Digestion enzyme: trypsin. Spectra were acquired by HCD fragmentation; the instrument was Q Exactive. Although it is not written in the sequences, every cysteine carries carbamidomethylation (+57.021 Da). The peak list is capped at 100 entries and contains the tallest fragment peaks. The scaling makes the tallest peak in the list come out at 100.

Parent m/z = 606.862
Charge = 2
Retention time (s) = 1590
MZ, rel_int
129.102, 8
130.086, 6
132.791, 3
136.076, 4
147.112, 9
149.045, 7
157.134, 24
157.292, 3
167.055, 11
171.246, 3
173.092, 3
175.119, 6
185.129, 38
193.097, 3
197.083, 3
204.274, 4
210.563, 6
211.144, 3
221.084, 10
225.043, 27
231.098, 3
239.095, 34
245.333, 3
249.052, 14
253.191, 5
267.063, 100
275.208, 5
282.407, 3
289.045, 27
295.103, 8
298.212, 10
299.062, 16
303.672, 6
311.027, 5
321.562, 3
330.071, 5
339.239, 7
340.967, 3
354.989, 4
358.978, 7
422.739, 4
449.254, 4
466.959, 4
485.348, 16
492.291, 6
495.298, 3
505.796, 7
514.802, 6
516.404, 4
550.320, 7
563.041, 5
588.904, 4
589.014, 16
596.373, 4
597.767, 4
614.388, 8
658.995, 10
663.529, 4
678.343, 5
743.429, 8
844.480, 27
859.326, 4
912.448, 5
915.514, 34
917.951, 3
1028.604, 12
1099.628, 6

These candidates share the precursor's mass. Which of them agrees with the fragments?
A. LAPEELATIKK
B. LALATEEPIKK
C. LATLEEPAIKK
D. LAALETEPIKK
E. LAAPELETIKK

Answer: B
Looking at matched b and y ions, we get 7 for A, 14 for B, 7 for C, 11 for D and 7 for E.

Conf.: 0.99
Fragment matches:
185.129 → b2
915.514 → y8
844.480 → y7
157.134 → a2
485.348 → y4
1028.604 → y9
298.212 → b3
147.112 → y1
743.429 → y6
129.102 → y1-H2O
614.388 → y5
505.796 → y9-H2O++
550.320 → y10++
339.239 → int. PIK
1099.628 → y10
514.802 → y9++
130.086 → y1-NH3
275.208 → y2
596.373 → y5-H2O
449.254 → y8-H2O++
422.739 → y7++